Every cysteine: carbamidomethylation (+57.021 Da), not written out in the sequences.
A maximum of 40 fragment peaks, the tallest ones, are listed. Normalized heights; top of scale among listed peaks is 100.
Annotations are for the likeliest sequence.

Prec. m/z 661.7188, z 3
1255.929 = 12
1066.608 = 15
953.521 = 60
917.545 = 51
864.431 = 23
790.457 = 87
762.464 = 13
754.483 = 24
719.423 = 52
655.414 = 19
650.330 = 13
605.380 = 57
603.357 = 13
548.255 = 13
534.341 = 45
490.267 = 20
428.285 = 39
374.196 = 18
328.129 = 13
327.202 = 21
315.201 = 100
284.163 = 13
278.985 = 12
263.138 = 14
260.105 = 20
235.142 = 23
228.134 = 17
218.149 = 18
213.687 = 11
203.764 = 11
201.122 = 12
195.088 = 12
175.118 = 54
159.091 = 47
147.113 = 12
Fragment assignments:
mz,ion
147.113,y1 +K
218.149,y2 +A
315.201,y3 +P
428.285,y4 +L
655.414,y6 +VQ
754.483,y7 +V
917.545,y8 +Y
195.088,b2 +HG
534.341,b5 +LLL
605.380,b6 +A
719.423,b7 +N
790.457,b8 +A
953.521,b9 +Y
1066.608,b10 +I
201.122,y2-17
762.464,a8
228.134,internal VQ
235.142,internal YV-28
263.138,internal YV
327.202,internal VVQ
490.267,internal YVVQ
Rank 1: HGLLLANAYIYVVQLPAK
Match confidence: 0.99
Modifications: none
Elemental formula: C95H151N23O23
Monoisotopic mass: 1982.1353 Da
Precursor mass error: -0.4 ppm
Share of listed intensity explained: 72%
Bond coverage: 13 of 17

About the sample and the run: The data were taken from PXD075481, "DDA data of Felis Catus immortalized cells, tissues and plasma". Sample from Felis catus. Experimental condition: material: brain tissue; health: healthy. Digestion enzyme: trypsin. Spectra were acquired by HCD fragmentation; the instrument was Q Exactive HF.